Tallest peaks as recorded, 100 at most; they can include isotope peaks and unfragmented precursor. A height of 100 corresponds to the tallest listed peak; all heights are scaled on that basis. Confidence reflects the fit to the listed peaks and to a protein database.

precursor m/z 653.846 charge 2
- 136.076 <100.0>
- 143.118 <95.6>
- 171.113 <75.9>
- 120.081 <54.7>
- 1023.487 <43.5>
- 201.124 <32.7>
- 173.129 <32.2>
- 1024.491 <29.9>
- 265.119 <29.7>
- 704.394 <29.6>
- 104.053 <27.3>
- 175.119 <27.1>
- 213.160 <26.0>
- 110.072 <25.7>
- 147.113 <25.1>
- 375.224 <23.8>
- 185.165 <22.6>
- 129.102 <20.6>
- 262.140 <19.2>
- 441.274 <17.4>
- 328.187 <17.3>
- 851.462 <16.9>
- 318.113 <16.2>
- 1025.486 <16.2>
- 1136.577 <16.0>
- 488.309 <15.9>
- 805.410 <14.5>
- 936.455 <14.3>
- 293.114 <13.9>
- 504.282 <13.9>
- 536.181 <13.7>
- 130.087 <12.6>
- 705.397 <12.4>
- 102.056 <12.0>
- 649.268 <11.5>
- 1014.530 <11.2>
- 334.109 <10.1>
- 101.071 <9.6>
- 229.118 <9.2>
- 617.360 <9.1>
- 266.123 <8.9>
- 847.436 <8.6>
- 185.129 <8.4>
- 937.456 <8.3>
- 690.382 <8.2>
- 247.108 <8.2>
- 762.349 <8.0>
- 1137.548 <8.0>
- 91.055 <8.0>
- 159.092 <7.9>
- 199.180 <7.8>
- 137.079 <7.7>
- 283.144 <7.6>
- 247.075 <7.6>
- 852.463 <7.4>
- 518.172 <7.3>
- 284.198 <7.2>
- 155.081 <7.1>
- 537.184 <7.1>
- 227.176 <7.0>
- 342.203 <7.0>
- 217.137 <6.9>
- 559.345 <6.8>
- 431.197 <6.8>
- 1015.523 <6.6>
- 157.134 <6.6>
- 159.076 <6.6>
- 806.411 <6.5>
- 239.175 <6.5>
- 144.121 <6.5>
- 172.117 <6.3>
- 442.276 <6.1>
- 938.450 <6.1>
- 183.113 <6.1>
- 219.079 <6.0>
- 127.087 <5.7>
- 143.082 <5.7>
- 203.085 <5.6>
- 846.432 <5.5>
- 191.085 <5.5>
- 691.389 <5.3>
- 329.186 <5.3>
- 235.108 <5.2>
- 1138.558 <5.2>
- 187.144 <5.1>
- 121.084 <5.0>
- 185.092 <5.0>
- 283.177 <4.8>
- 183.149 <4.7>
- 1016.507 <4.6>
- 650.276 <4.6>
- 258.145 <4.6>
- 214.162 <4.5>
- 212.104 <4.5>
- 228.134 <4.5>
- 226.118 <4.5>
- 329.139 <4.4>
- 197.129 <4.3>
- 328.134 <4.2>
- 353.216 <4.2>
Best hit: AVISMDMALLDK (prob. 99%)
Modified residues: none | Share of listed intensity explained: 39% | Backbone bonds with an ion: 10 of 11 | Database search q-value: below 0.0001 | Measured neutral mass: 1305.677 Da
Peaks accounted for: a2 (143.118), b2 (171.113), y9 (1023.487), y9 isotope (1024.491), immonium M (104.053), y1 (147.113), y3 (375.224), y1-H2O (129.102), y2 (262.140), internal DMA (318.113), y9 2nd isotope (1025.486), y10 (1136.577), y4 (488.309), y7 (805.410), y8 (936.455), y1-NH3 (130.087), internal SMD (334.109), y8 isotope (937.456), y6 (690.382), b3 (284.198), internal LLD (342.203), y5 (559.345), internal DMAL (431.197), y7 isotope (806.411), a2 isotope (144.121), b2 isotope (172.117), y6 isotope (691.389), b4-H2O (353.216)
Another precursor seems to contribute: EYYFSITLDR/2 at m/z 653.82, with y1 (175.119), b2 (293.114), y4 (504.282), y5 (617.360), y6 (704.394), y7 (851.462), y8 (1014.530)

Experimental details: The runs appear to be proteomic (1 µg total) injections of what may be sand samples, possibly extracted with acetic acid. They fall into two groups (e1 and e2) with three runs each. The digestion used trypsin. Dissociation method: HCD.